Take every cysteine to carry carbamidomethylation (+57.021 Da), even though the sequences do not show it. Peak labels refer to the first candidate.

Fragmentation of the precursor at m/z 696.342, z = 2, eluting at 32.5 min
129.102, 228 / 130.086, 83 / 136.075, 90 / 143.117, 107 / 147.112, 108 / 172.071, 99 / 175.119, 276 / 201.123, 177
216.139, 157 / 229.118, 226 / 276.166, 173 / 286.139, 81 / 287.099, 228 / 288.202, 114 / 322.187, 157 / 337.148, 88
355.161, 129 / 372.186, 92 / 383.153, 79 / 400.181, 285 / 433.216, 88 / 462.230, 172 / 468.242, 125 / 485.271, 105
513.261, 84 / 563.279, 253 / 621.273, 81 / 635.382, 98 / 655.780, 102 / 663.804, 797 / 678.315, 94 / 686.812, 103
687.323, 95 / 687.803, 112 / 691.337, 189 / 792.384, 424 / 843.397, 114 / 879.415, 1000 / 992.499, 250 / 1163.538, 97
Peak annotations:
- 172.071: internal GN
- 175.119: y1+
- 201.123: a2+
- 229.118: b2+
- 276.166: y2+
- 286.139: b3+
- 287.099: internal DGN
- 372.186: a4+
- 383.153: b4-NH3+
- 400.181: b4+
- 462.230: y4+
- 485.271: a5+
- 513.261: b5+
- 563.279: y5+
- 691.337: y6+
- 792.384: y7+
- 879.415: y8+
- 992.499: y9+
Suggested sequence: LDGNLSTQTGETR 99%
PTMs: none
Molecular formula: C55H94N18O24
Theoretical neutral mass: 1390.6688 Da
Share of listed intensity explained: 57%
Organism: Mus musculus

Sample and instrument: Organism of origin: Mus musculus. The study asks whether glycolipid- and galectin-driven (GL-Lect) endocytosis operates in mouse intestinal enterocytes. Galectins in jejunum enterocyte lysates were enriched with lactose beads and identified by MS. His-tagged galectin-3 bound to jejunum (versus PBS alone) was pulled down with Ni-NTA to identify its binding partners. The sample: strain: C57BL/6; material: jejunum enterocytes. Enzymatic digestion was performed using trypsin. Ion dissociation was performed by HCD.